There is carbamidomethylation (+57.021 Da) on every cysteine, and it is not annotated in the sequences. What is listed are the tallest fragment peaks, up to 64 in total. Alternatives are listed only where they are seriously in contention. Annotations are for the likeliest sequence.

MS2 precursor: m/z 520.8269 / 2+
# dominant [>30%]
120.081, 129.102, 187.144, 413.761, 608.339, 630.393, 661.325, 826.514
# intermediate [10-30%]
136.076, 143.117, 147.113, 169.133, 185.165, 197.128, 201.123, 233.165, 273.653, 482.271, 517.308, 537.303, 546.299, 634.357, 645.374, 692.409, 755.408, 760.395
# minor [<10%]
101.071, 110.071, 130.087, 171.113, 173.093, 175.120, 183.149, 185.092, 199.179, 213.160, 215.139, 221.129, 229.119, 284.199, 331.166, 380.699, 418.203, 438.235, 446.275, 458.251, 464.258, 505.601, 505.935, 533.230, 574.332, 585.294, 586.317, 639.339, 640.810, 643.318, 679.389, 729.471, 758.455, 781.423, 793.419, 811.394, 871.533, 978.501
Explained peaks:
m/z 175.120: y1
m/z 187.144: a2
m/z 197.128: b2-18
m/z 215.139: b2
m/z 284.199: a3
m/z 413.761: y8^2
m/z 446.275: y4
m/z 517.308: y5
m/z 630.393: y6
m/z 826.514: y8
What it could be:
1. TIPVIAVTAR [95%]
Modifications: none | Formula: C47H85N13O13 | Matched intensity: 23% | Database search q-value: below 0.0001 | Precursor neutral mass: 1039.639 Da | Residues whose order the peaks leave open: T1-I2, P3-V4, V7-A9

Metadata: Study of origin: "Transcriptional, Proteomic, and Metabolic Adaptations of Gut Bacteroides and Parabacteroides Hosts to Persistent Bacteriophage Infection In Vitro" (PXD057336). The digestion used trypsin. These are HCD spectra acquired on Orbitrap Exploris 480.